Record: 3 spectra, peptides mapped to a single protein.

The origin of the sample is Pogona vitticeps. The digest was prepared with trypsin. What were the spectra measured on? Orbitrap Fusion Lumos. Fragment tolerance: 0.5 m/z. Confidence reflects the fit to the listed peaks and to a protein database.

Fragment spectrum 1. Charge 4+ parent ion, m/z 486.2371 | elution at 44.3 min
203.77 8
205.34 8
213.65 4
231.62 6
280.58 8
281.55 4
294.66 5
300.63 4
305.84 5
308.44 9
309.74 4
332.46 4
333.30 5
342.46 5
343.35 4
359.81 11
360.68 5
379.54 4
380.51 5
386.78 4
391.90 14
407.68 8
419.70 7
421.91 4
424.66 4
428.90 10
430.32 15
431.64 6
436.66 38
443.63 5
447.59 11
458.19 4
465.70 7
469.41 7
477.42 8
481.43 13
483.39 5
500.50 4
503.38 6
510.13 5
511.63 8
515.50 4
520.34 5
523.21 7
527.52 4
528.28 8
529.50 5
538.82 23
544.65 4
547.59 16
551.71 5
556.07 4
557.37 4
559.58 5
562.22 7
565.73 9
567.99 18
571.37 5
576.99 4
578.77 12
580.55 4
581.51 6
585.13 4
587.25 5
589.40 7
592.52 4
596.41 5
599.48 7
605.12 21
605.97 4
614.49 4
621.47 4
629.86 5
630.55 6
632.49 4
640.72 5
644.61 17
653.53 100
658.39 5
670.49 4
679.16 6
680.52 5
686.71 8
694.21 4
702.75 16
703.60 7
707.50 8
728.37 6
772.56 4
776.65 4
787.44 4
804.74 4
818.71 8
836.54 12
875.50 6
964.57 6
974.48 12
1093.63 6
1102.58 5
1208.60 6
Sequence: TEC(cam)FVPDEKEEFVKGK
Certainty: 0.99
Lower-ranked matches: nothing close
Interpreted peaks: y_6 (707.50), y_7 (836.54), y_8 (964.57), y_9 (1093.63), y_9^2+ (547.59), y_10 (1208.60), y_10^2+ (605.12), y_11^2+ (653.53), y_12^2+ (702.75), y_11-H2O^2+ (644.61)

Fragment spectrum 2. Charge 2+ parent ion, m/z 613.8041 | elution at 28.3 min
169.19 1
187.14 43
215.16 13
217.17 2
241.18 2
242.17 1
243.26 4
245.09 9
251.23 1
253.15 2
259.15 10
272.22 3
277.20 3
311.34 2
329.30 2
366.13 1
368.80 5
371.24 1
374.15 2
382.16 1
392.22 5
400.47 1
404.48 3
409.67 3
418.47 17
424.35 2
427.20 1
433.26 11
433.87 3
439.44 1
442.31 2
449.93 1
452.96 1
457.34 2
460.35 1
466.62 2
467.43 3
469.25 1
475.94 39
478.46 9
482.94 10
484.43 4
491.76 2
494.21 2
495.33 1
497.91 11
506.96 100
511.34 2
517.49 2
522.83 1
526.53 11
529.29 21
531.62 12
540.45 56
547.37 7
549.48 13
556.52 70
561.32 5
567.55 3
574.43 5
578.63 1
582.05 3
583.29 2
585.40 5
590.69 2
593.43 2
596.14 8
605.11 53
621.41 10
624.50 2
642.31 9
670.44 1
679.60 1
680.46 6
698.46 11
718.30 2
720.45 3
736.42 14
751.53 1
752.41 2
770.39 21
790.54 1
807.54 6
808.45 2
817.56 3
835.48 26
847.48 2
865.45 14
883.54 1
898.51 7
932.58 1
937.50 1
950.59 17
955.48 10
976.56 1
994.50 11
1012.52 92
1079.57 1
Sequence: DVGGKKLHDEE
Certainty: 0.99
Lower-ranked matches: nothing close
Interpreted peaks: y_2 (277.20), y_3 (392.22), y_4 (529.29), y_5 (642.31), y_6 (770.39), y_7 (898.51), y_8 (955.48), y_8^2+ (478.46), y_9 (1012.52), y_9^2+ (506.96), y_10^2+ (556.52), b_2 (215.16), b_3 (272.22), b_4 (329.30), b_5 (457.34), b_6 (585.40), b_7 (698.46), b_8 (835.48), b_8^2+ (418.47), b_9 (950.59), b_9^2+ (475.94), b_10^2+ (540.45), y_2-H2O (259.15), y_9-H2O (994.50), y_9-H2O^2+ (497.91), b_7-H2O (680.46), b_8-H2O (817.56), a_2 (187.14), a_8 (807.54), p-H2O^2+ (605.11)

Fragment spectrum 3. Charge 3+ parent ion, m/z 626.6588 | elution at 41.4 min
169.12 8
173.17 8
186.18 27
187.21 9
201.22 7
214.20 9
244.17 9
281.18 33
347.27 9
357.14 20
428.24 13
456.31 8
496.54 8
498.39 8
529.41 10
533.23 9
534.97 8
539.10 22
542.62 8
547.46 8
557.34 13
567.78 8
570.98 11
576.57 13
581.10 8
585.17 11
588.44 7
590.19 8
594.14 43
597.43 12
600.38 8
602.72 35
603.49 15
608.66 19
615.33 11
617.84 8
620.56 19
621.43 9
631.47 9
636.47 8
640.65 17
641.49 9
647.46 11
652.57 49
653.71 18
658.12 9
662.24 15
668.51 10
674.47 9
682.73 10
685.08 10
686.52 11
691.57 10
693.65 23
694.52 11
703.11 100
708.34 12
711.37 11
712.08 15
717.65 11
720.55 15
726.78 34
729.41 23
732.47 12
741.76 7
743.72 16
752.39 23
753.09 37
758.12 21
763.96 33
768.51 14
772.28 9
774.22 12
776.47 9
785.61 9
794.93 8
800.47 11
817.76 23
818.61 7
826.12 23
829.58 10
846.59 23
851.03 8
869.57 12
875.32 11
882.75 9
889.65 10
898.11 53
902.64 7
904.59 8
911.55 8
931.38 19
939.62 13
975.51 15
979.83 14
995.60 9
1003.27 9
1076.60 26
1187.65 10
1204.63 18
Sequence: EGGMVTVQTENGKTVTVK
Certainty: 0.99
Lower-ranked matches: nothing close
Interpreted peaks: y_3 (347.27), y_5 (547.46), y_7 (732.47), y_9 (975.51), y_10 (1076.60), y_10^2+ (539.10), y_11 (1204.63), y_12^2+ (652.57), y_13^2+ (703.11), y_14^2+ (752.39), b_3 (244.17), b_7 (674.47), b_2-H2O (169.12), b_4-H2O (357.14), b_5-H2O (456.31), b_6-H2O (557.34), y_11^2+ or b_12^2+ (602.72), y_8 or y_16^2+ (846.59)

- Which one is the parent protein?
  Myosin-6 (LOC110087834, A0ABM5EJ37).